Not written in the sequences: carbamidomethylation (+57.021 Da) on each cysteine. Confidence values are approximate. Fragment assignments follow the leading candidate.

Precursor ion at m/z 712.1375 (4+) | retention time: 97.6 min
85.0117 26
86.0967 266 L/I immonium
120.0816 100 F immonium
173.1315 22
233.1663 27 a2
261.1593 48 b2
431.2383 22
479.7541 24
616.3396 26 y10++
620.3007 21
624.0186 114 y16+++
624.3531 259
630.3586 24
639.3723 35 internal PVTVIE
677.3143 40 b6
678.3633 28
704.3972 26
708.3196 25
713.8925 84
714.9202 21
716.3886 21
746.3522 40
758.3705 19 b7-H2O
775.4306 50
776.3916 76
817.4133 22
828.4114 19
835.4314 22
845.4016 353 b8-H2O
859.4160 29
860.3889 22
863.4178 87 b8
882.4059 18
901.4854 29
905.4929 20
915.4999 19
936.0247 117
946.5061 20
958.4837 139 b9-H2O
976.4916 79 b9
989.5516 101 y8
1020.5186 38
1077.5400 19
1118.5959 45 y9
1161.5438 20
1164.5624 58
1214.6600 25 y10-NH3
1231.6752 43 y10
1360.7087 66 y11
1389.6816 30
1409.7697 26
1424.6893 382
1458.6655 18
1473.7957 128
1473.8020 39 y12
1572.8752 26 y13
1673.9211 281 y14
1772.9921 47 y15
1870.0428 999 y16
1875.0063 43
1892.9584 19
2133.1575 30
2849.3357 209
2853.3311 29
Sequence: IFTEEGVSIPVTVIEIEPNRVTQFK (prob. 99%)
Mods: none | Chemical formula: C130H209N31O40 | Theoretical neutral mass: 2844.5273 Da | Mass error: -2.3 ppm | Cleavages seen: 12 of 24 | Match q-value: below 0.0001 | Observed mass: 2844.521 Da

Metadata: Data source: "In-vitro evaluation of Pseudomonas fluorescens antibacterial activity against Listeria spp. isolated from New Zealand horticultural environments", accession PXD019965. Species: Pseudomonas fluorescens. The sample: material: cells; medium: BHI broth; time: 24 h growth; extract: whole-cell lysate, tryptic digest. Digestion protease: trypsin. Source instrument: TripleTOF 6600.